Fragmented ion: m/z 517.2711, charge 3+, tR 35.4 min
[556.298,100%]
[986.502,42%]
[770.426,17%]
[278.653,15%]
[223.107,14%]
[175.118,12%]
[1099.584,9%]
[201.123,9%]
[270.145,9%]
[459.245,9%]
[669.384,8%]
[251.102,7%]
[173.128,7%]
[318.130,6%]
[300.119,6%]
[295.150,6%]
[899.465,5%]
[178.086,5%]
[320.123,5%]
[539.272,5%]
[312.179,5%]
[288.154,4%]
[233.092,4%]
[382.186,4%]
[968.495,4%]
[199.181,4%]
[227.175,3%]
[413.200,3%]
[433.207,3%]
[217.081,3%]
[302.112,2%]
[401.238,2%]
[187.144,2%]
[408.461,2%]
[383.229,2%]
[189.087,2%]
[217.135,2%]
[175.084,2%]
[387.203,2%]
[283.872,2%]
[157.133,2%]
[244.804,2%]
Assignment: YSSLISETIPFHR, probability 99%
Modified residues: none
Formula: C71H108N18O21
Error: -1.4 ppm
Intensity explained: 92%
Backbone bonds with an ion: 10 of 12
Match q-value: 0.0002
Measured neutral mass: 1548.791 Da
Assignments: [(175.12, "y1 +R"), (312.18, "y2 +H"), (459.25, "y3 +F"), (556.30, "y4 +P"), (278.65, "y4(2+)"), (669.38, "y5 +I"), (770.43, "y6 +T"), (899.47, "y7 +E"), (986.50, "y8 +S"), (1099.58, "y9 +I"), (251.10, "b2 +YS"), (295.15, "y2-NH3"), (539.27, "y4-NH3"), (968.50, "y8-H2O"), (233.09, "b2-H2O"), (320.12, "b3-H2O"), (433.21, "b4-H2O"), (223.11, "a2"), (173.13, "internal-SL-CO"), (189.09, "internal-SE-CO"), (199.18, "internal-LI-CO"), (201.12, "internal-SL"), (217.08, "internal-SE"), (227.18, "internal-LI"), (270.15, "internal-SSL-H2O"), (288.15, "internal-SSL"), (300.12, "internal-SET-H2O"), (318.13, "internal-SET"), (382.19, "internal-PFH"), (401.24, "internal-SSLI")]

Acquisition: Sampled organism(s): Arabidopsis thaliana. Experimental condition: strain: PSB-D; material: cell suspension culture. The proteins had been digested by trypsin. MS used: Q Exactive.